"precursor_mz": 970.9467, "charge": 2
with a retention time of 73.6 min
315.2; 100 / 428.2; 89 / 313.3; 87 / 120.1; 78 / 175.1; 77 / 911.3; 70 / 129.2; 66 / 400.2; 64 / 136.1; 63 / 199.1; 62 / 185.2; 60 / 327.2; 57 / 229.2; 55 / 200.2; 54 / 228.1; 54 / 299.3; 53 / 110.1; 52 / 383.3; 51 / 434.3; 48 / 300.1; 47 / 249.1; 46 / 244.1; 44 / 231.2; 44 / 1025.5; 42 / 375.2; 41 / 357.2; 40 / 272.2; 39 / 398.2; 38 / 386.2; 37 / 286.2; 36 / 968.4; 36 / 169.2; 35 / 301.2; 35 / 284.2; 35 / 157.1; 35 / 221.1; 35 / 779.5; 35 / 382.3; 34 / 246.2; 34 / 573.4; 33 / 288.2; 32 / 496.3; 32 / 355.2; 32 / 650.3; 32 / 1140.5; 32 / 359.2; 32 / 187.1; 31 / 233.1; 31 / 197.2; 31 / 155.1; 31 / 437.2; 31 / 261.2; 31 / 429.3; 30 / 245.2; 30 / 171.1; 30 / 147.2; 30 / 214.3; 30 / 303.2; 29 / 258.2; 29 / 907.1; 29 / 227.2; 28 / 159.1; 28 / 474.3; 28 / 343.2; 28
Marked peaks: immonium F (120.1), b(2) (129.2), y(1) (175.1), y(2)-H2O (288.2), b(4) (315.2), b(5) (428.2), b(5) isotope (429.3), y(3) (434.3), y(5) (650.3), y(15)^2 (907.1), y(7) (911.3), y(8) (1025.5), y(9) (1140.5)
Peptide: AGADIIM[+15.9949]LDNFNTDQMR (0.99)
Modified residues: oxidation on M7 | Formula: C80H129N23O29S2 | Monoisotopic mass: 1939.8768 Da | Neutral mass: 1939.879 Da | Order not shown by the fragments: A1-G2, A3-D4, I6-L8, F11-N12, T13-D14, Q15-M16

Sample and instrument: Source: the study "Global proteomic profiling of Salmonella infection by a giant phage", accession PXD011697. The sample analysed here came from Salmonella phage SPN3US. Sample conditions: material: cells; medium: M9CA medium with glucose. Protease used: trypsin. The experiment used Orbitrap Fusion Lumos as its mass spectrometer. The fragment scans are low resolution (about ±0.5 m/z).